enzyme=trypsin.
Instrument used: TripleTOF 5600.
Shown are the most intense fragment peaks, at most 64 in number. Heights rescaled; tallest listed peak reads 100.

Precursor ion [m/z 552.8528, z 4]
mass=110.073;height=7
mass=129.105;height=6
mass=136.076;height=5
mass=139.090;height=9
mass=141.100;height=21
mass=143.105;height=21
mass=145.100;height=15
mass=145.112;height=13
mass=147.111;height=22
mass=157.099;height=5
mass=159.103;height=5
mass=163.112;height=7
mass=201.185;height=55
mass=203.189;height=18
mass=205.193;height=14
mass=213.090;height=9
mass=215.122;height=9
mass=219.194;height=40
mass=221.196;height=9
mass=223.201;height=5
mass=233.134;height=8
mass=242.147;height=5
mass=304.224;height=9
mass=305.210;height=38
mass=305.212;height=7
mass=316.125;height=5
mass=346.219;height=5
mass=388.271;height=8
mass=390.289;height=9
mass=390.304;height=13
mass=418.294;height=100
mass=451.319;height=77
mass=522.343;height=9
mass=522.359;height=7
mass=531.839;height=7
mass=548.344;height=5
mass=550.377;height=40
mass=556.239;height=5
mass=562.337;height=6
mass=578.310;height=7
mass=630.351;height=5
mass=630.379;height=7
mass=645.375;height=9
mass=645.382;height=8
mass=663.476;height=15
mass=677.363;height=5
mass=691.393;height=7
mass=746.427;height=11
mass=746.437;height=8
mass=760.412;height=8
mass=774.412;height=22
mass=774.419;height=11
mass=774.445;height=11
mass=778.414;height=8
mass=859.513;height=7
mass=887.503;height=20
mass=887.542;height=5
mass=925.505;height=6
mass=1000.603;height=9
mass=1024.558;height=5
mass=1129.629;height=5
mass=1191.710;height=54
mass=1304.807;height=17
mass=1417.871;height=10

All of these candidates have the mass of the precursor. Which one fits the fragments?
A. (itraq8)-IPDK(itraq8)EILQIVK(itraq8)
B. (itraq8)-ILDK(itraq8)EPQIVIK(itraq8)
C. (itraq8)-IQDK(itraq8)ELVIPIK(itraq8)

(itraq8)-IPDK(itraq8)EILQIVK(itraq8), labeled A. Matching the b and y ions to the spectrum gives 9 for A, 4 for B and 2 for C.

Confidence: 0.99
Assignments:
whole tag: 305.210
a(1)+: 390.304
b(1)+: 418.294
y(1)+: 451.319
b(4)++: 531.839
p-H2O++++: 548.344
y(2)+: 550.377
b(3)+: 630.379
PDK(itraq8) internal: 645.382
y(3)+: 663.476
y(10)-NH3++: 887.542
b(5)+: 1191.710
b(6)+: 1304.807
b(7)+: 1417.871